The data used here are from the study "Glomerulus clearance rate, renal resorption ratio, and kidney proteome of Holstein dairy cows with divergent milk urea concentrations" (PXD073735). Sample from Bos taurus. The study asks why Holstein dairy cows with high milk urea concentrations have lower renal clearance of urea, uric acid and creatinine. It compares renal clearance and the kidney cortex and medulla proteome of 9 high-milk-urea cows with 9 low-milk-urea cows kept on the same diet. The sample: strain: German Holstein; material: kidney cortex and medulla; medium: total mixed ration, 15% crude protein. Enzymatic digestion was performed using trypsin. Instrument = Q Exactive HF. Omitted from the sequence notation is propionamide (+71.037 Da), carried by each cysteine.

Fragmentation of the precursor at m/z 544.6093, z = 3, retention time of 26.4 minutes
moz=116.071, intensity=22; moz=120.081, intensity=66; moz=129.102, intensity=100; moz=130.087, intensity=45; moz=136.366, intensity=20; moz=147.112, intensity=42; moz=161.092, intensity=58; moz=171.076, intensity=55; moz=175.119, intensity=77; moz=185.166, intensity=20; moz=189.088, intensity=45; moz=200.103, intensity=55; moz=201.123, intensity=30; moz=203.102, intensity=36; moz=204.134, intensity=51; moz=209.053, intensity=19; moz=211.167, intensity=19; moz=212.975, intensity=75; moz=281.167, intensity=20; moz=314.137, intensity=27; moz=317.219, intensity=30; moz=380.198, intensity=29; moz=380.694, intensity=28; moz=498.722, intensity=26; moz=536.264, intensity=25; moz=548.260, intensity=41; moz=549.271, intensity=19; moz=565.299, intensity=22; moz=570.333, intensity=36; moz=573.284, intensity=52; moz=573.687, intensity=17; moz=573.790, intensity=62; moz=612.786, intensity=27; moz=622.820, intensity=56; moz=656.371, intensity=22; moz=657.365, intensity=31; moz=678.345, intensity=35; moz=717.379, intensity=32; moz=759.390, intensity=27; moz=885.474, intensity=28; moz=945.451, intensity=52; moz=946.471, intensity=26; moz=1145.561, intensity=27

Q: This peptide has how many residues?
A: Number of residues: 15.

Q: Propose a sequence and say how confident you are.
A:
#1 TSAQVSLADGHKFDR 99%

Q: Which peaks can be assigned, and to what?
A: 120.081 is immonium F | 161.092 is a2 | 171.076 is b2-H2O | 175.119 is y1 | 189.088 is b2 | 380.198 is y6++ | 565.299 is y4 | 573.284 is y10++ | 573.790 is y10++ M+1 | 622.820 is y11++ | 678.345 is y12-NH3++ | 759.390 is y6 | 945.451 is y8 | 1145.561 is y10